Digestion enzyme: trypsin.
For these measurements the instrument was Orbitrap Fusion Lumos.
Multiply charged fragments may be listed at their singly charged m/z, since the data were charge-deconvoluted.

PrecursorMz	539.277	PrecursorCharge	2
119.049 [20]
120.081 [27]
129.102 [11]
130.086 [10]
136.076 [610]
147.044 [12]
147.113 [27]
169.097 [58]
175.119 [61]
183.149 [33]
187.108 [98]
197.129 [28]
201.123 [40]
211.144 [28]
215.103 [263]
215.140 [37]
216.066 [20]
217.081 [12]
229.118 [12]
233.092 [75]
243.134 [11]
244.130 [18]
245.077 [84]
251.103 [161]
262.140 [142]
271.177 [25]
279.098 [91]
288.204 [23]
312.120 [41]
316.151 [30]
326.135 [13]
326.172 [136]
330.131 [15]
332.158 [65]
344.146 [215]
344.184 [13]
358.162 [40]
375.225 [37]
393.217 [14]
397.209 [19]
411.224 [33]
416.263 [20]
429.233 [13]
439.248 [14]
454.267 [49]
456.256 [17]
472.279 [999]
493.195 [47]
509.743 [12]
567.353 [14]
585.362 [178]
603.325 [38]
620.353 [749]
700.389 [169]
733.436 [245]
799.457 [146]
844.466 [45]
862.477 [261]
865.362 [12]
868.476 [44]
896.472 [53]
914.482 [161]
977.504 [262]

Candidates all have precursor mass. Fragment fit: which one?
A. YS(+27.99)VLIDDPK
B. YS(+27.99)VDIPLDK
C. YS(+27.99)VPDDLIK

Answer B: YS(+27.99)VDIPLDK. The b and y ions that match come to 5 for A, 10 for B and 6 for C.

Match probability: 0.90
Assignments: 472.279 (y4); 136.076 (imm(Y)); 215.103 (internal S(+27.99)V); 585.362 (y5); 700.389 (y6); 914.482 (y8); 251.103 (a2); 799.457 (y7); 262.140 (y2); 326.172 (internal DIP); 187.108 (internal S(+27.99)V-28); 279.098 (b2); 896.472 (y8-18); 454.267 (y4-18); 493.195 (b4); 312.120 (internal S(+27.99)VD-18); 201.123 (internal DI-28); 375.225 (y3); 183.149 (internal IP-28); 211.144 (internal IP); 147.113 (y1); 244.130 (y2-18); 330.131 (internal S(+27.99)VD); 567.353 (y5-18); 229.118 (internal DI); 129.102 (y1-18); 130.086 (y1-17)